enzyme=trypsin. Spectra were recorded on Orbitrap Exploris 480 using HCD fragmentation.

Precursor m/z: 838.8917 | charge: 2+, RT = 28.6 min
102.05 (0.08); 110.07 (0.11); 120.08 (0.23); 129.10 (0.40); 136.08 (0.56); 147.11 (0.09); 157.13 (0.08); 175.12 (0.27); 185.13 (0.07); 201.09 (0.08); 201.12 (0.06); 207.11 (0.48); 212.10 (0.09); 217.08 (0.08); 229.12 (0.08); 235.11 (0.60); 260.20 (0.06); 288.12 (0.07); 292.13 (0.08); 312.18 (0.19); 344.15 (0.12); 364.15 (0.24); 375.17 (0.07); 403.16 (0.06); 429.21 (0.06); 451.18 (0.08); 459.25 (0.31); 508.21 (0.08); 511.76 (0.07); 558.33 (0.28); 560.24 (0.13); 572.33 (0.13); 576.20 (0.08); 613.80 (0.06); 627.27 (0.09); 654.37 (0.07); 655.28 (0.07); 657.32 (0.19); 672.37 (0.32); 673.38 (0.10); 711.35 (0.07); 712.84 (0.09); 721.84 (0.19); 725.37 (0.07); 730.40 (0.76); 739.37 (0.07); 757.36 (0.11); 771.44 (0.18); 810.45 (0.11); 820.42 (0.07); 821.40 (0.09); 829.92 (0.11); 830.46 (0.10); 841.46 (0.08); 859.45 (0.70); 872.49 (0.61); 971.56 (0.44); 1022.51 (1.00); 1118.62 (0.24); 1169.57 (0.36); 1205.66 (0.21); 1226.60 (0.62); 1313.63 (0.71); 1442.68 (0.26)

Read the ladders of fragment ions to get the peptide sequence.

For the precursor at m/z 838.8917 in charge state 2+, the neutral mass is 1675.769 Da.

The y ladder begins at 19.018 (water plus a proton) and is read from the C-terminus:
y1 175.12: +156.10 = R
y2 312.18: +137.06 = H
y3 459.25: +147.07 = F
y4 572.33: +113.08 = L/I
y5 673.38: +101.05 = T
y6 730.40: +57.02 = G
y7 859.45: +129.05 = E
y8 1022.51: +163.06 = Y
y9 1169.57: +147.06 = F
y10 1226.60: +57.03 = G
y11 1313.63: +87.03 = S
y12 1442.68: +129.05 = E
Intact peptide (MH+) less the final y ion: 234.10 = a gap (could be A + Y, or F + S, or H + P, in either order)

b series (read from the N-terminus; start 1.007, a proton):
b2 235.11: +234.10 = a gap (could be A + Y, or F + S, or H + P, in either order)
b3 364.15: +129.04 = E
b4 451.18: +87.03 = S
b5 508.21: +57.03 = G
b6 655.28: +147.07 = F

That gives <234.10>ESGFYEGTLFHR; these steps do not settle the rest. Mass does not tell L from I, so L stands for either.

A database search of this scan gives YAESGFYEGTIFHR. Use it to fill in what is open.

234.10 = YA (calculated 234.100)
Whole peptide: calculated 1675.763 Da, measured 1675.769.

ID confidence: very strong, 99%
Fragment annotation: immonium E at 102.05 | immonium H at 110.07 | immonium F at 120.08 | immonium Y at 136.08 | y1 at 175.12 | AE internal at 201.09 | a2 at 207.11 | ES internal at 217.08 | b2 at 235.11 | AES internal at 288.12 | SGF internal at 292.13 | y2 at 312.18 | b3 at 364.15 | b4 at 451.18 | y3 at 459.25 | b5 at 508.21 | y8^2 at 511.76 | y4 at 572.33 | y10^2 at 613.80 | b6 at 655.28 | y11^2 at 657.32 | y5 at 673.38 | y12-H2O^2 at 712.84 | y12^2 at 721.84 | y6 at 730.40 | y13^2 at 757.36 | y7 at 859.45 | y8 at 1022.51 | y9 at 1169.57 | y10 at 1226.60 | y11 at 1313.63 | y12 at 1442.68
Probable second peptide in the scan: IDDESFVTVNPSGGLK, 2+, precursor 839.42. Ions: y1 at 147.11 | b2 at 229.12 | y2 at 260.20 | b3 at 344.15 | y6 at 558.33 | y7 at 672.37 | y8 at 771.44 | y9 at 872.49 | y10 at 971.56 | y11 at 1118.62 | y12 at 1205.66